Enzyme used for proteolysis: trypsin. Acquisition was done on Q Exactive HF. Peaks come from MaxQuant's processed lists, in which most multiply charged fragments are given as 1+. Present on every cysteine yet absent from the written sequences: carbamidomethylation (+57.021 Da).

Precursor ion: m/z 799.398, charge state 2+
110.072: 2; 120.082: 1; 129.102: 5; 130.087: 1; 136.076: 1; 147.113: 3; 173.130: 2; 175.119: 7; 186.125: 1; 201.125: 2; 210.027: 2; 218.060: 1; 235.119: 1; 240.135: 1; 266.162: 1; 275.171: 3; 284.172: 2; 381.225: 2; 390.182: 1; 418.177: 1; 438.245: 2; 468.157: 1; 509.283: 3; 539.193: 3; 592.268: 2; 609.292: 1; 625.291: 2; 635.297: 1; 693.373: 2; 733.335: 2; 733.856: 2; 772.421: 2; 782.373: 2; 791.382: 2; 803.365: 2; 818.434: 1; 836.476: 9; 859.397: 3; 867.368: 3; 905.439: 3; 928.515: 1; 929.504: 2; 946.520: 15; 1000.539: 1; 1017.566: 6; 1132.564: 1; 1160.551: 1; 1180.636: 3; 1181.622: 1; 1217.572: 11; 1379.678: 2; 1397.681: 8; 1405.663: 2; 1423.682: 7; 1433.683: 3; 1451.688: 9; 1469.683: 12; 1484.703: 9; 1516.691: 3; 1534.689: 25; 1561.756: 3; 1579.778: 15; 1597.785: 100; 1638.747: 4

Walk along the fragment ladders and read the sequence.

Precursor m/z 799.398 at 2+ works out to 1596.781 Da neutral mass.

In the y series, reading runs from the C-terminus and begins at water plus a proton (19.018):
y1 147.113: +128.095 = K
y2 284.172: +137.059 = H
y3 381.225: +97.053 = P
y4 438.245: +57.020 = G
y5 509.283: +71.038 = A
y7 693.373: +184.090 = maybe P + S; order not shown
y9 946.520: +253.147 = maybe P + R; order not shown
y10 1017.566: +71.046 = A
y11 1180.636: +163.070 = Y
y13 1397.681: +217.045 = maybe C(+57.02) + G; order not shown
y14 1484.703: +87.022 = S
Remaining mass between the last y ion and MH+: 113.09 = L/I

Series: b; read from: N-terminus; start: a proton (1.007):
b2 201.125: +200.118 = maybe L/I + S, or T + V; order not shown
b4 418.177: +217.052 = maybe C(+57.02) + G; order not shown
b? 905.439: +487.262 = an open gap
b? 1160.551: +255.112 = an open gap
b? 1217.572: +57.021 = G
b? 1451.688: +234.116 = maybe A + Y, or F + S, or H + P; order not shown
Gap between the last b ion and the whole peptide (MH+, less water): 128.09 = K

Reading, N- to C-terminus: LS<gap 217.052>YA<gap 253.147><gap 184.090>AGPHK (unresolved stretches are given as masses). L stands for leucine or isoleucine, which have the same mass.

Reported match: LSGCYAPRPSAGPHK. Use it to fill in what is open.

217.052 Da is GC[+57.0215], whose residues add up to 217.052.
253.147 Da is PR, whose residues add up to 253.154.
184.090 Da is PS, whose residues add up to 184.085.
Peptide mass: 1596.783 Da (calculated).

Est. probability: 99%
Fragment matches: 1597.785 = precursor; 946.520 = y9; 1217.572 = b12; 1484.703 = y14; 1451.688 = b14; 1397.681 = y13; 1017.566 = y10; 129.102 = y1-H2O; 147.113 = y1; 1433.683 = b14-H2O; 1180.636 = y11; 905.439 = b8; 509.283 = y5; 173.130 = a2; 929.504 = y9-NH3; 438.245 = y4; 693.373 = y7; 284.172 = y2; 201.125 = b2; 110.072 = immonium H; 1379.678 = y13-H2O; 381.225 = y3; 733.856 = y14-H2O++; 390.182 = a4; 240.135 = b3-H2O; 418.177 = b4; 928.515 = y9-H2O; 130.087 = y1-NH3; 1000.539 = y10-NH3; 1160.551 = b11; 136.076 = immonium Y; 609.292 = b12++; 468.157 = internal-SGCY; 266.162 = y2-H2O; 1132.564 = a11